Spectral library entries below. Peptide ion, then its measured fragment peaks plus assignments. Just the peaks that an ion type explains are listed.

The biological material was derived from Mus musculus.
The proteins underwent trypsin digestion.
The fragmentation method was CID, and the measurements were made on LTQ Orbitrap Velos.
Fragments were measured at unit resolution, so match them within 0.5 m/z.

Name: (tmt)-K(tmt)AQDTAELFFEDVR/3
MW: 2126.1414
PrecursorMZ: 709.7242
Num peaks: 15
274.1 18 y2+
451.2 22 b4++
587.5 3 b1+
601.9 15 b7++
658.5 19 b2+ or b8++
665.3 2 y5+
732.0 15 b9++
805.5 8 b10++
812.4 3 y6+
861.4 13 b11-NH3++ or b11-H2O++
869.9 6 b11++
925.5 2 y7+
927.5 100 b12++
1202.6 2 b7+
1226.5 6 y10+
Reliability: secure, 99%

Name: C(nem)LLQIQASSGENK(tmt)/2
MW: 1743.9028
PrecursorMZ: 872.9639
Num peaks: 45
314.2 7 a2+
342.2 11 b2+
376.3 32 y1+
377.2 6 y1+ 13C
455.2 20 b3+
473.3 7 y2-NH3+
490.3 22 y2+
583.3 38 b4+
584.3 7 b4+ 13C
619.4 10 y3+
659.4 5 y4-NH3+
676.4 34 y4+
677.4 5 y4+ 13C
696.4 87 b5+
697.5 16 b5+ 13C
702.5 14 y11++
763.4 40 y5+
764.3 8 y5+ 13C
824.3 23 b6+
832.6 9 y6-H2O+
833.4 11 y6-NH3+
850.4 83 y6+
851.5 44 y6+ 13C
864.0 30 p-H2O++
895.4 100 b7+
896.5 16 b7+ 13C
903.5 8 y7-H2O+
904.4 9 y7-NH3+
921.5 60 y7+
922.5 15 y7+ 13C
964.5 7 b8-H2O+
982.4 20 b8+
983.4 5 b8+ 13C
1032.5 18 y8-NH3+
1033.5 9 y8-NH3+ 13C
1049.5 79 y8+
1050.5 15 y8+ 13C
1051.4 16 b9-H2O+
1069.4 5 b9+
1145.7 6 y9-NH3+
1162.5 35 y9+
1163.6 8 y9+ 13C
1255.5 17 b11+
1290.6 13 y10+
1369.6 5 b12+
Reliability: secure, 99%